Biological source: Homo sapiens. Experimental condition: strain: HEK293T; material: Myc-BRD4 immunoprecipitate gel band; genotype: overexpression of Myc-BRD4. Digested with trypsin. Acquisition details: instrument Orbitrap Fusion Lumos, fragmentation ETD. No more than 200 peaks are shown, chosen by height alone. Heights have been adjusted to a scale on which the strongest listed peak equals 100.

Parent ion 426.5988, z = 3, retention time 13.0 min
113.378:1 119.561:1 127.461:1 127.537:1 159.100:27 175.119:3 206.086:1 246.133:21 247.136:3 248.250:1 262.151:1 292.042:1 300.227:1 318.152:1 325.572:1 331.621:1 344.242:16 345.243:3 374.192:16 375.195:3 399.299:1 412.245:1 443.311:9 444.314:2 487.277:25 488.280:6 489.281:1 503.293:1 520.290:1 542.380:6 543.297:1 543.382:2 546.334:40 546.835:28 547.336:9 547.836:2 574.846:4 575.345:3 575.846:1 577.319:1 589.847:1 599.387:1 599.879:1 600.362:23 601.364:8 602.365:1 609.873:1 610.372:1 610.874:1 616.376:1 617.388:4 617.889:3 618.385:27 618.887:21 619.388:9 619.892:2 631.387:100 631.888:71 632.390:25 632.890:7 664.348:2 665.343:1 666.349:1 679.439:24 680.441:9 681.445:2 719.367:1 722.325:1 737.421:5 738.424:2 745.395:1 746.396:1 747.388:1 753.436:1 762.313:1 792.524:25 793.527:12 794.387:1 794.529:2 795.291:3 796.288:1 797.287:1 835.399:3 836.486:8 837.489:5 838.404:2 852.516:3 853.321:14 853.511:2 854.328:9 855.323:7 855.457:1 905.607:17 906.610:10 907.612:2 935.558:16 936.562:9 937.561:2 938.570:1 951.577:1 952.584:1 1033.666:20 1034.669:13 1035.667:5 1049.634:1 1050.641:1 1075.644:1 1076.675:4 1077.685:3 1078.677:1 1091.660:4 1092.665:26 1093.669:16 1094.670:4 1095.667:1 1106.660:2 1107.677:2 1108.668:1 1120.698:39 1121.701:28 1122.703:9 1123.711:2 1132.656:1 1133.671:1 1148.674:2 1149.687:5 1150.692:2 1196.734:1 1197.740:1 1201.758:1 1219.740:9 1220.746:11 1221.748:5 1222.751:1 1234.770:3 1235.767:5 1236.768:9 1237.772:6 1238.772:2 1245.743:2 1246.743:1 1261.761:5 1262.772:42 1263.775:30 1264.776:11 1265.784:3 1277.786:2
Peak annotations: 175.119 [y1] | 262.151 [y2] | 503.293 [y4] | 616.376 [y5] | 753.436 [y6] | 951.577 [y8] | 1107.677 [y9] | 159.100 [z1] | 246.133 [z2] | 374.192 [z3] | 487.277 [z4] | 600.362 [z5] | 737.421 [z6] | 836.486 [z7] | 935.558 [z8] | 1091.660 [z9] | 546.334 [z9^2+] | 1148.674 [z10] | 574.846 [z10^2+] | 344.242 [c3] | 443.311 [c4] | 542.380 [c5] | 679.439 [c6] | 792.524 [c7] | 905.607 [c8] | 1033.666 [c9] | 1120.698 [c10] | 738.424 [z6+H] | 936.562 [z8+H] | 1092.665 [z9+H] | 1149.687 [z10+H] | 1277.786 [precursor] | 247.136 [z2 isotope] | 345.243 [c3 isotope] | 375.195 [z3 isotope] | 444.314 [c4 isotope] | 488.280 [z4 isotope] | 489.281 [z4 2nd isotope] | 543.382 [c5 isotope] | 546.835 [z9^2+ isotope] | 547.336 [z9^2+ 2nd isotope] | 547.836 [z9^2+ 3rd isotope] | 575.345 [z10^2+ isotope] | 575.846 [z10^2+ 2nd isotope] | 601.364 [z5 isotope] | 602.365 [z5 2nd isotope] | 680.441 [c6 isotope] | 681.445 [c6 2nd isotope] | 793.527 [c7 isotope] | 794.529 [c7 2nd isotope] | 837.489 [z7 isotope] | 906.610 [c8 isotope] | 907.612 [c8 2nd isotope] | 937.561 [z8+H isotope] | 938.570 [z8+H 2nd isotope] | 952.584 [y8 isotope] | 1034.669 [c9 isotope] | 1035.667 [c9 2nd isotope] | 1093.669 [z9+H isotope] | 1094.670 [z9+H 2nd isotope] | 1095.667 [z9+H 3rd isotope] | 1121.701 [c10 isotope] | 1122.703 [c10 2nd isotope] | 1123.711 [c10 3rd isotope] | 1150.692 [z10+H isotope]
Peptide call: LGRVVHIIQSR - 0.99
Calculated monoisotopic mass: 1276.7728 Da
Precursor error: +1.4 ppm
Backbone bonds with an ion: 10 of 10
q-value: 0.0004
Residues whose order the peaks leave open: none